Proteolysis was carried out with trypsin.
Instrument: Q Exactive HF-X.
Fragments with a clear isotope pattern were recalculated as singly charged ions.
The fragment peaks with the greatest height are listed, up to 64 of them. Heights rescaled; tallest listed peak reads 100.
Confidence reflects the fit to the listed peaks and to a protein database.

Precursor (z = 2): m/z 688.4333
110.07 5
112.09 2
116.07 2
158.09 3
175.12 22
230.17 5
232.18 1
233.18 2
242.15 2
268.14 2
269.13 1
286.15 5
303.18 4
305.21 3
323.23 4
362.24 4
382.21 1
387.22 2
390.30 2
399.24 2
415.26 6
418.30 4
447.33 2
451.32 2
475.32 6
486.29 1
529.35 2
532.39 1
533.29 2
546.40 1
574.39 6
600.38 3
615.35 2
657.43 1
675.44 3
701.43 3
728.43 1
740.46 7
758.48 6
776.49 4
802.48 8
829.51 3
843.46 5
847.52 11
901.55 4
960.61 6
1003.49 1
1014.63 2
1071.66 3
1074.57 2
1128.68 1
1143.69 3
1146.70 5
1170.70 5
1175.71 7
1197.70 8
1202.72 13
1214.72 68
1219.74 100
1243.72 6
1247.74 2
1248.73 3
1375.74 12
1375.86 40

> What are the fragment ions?
y1 +R at 175.12; y2 +Q at 303.18; y4 +II at 529.35; y5 +A at 600.38; y6 +T at 701.43; y7 +T at 802.48; y8 +V at 901.55; y9 +L at 1014.63; b1 +[+304.2071]-G at 362.24; b2 +L at 475.32; b3 +V at 574.39; b4 +T at 675.44; b5 +T at 776.49; b6 +A at 847.52; b7 +I at 960.61; y1-NH3 at 158.09; y2-NH3 at 286.15; y3-NH3 at 399.24; b4-H2O at 657.43; b5-H2O at 758.48; b6-H2O at 829.51; a2 at 447.33; a3 at 546.40; prec at 1375.86; int. TTAI at 387.22; R-NH3 immonium at 112.09; intact tag at 305.21

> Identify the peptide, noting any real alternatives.
[+304.2071]-GLVTTAIIQR 0.99